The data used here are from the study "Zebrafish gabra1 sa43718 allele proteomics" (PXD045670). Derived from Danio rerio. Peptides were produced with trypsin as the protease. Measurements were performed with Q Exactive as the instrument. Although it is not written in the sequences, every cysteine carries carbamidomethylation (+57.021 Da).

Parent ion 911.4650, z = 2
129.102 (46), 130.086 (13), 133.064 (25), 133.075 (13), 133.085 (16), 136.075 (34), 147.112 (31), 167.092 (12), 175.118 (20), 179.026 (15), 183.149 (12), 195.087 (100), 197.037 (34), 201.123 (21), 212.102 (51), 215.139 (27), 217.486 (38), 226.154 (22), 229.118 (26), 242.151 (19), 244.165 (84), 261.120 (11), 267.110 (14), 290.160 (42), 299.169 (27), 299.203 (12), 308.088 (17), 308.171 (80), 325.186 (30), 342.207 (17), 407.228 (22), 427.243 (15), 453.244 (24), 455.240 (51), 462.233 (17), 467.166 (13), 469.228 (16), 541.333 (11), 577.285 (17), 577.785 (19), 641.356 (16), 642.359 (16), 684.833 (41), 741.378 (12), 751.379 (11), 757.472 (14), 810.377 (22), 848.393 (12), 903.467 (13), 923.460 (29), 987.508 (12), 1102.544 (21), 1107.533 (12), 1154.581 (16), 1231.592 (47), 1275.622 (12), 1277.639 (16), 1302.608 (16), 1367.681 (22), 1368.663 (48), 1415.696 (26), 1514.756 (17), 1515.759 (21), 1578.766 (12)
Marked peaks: 147.112 y1 +K | 244.165 y2 +P | 407.228 y3 +Y | 1367.681 y11 | 1514.756 y12 +F | 195.087 b2 +HG | 308.171 b3 +I | 455.240 b4 +F | 810.377 b7 +PEE | 923.460 b8 +I | 462.233 b8^2 | 1302.608 b11 +FTM | 1415.696 b12 +L | 1578.766 b13 +Y | 129.102 y1-18 | 130.086 y1-17 | 226.154 y2-18 | 290.160 b3-18 | 577.285 b10-18^2 | 167.092 a2 | 427.243 a4 | 261.120 int. YP | 469.228 int. PEEI | 136.075 Y immonium | 577.785 b10-18^2 M+1 | 1515.759 y12 M+1
Ranking:
1) HGIFPEEIFTMLYPK - near certain
Mods: none
Chemical formula: C88H128N18O22S
Calculated mass: 1820.9171 Da
Precursor error: -0.9 ppm
Backbone bonds with an ion: 9 of 14
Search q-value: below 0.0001
Protein match: ATP synthase subunit b (atp5pb, Q5XJJ3)
Location: 52-66
Neutral mass: 1820.915 Da
Residues the ladder does not order: H1-G2, P5-E7, F9-M11